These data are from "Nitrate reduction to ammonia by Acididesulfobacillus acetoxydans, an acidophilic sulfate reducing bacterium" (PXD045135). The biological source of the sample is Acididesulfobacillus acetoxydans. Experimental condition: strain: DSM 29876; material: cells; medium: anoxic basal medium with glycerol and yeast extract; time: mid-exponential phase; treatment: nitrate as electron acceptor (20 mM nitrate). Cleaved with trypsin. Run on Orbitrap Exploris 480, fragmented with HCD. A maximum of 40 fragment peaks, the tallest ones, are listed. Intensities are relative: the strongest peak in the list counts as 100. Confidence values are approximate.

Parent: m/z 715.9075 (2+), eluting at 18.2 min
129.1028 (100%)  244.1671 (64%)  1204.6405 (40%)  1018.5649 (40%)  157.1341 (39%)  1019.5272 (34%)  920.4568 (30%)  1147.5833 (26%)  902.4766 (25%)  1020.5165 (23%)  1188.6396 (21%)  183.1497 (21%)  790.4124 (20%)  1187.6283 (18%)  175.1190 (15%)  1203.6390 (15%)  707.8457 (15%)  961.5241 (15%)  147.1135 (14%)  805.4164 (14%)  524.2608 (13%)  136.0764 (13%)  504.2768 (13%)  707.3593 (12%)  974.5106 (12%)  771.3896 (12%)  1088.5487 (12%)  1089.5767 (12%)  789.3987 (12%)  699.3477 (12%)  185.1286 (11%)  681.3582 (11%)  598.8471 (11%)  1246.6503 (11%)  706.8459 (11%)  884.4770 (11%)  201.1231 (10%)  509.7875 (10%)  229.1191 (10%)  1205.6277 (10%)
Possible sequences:
1) KVAIVN(+0.98)GSGGGFVPK: 0.98
Modifications: deamidation on N6
Error: +5.3 ppm
Intensity explained: 39%
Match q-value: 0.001
Source protein: GTP cyclohydrolase 1 type 2 homolog (DEACI_4038, A0A8S0Y4T4)
Protein's organism: Acididesulfobacillus acetoxydans
Order taken from the database: K1-V2, A3-I4, G7-G10, G11-V13
Fragment ions: y1-18 (129.10) | y1 (147.11) | y2 (244.17) | y9 (805.42) | b10 (884.48) | y10 (920.46) | y11 (1019.53) | b13 (1187.63) | b13+i (1188.64) | y13 (1203.64)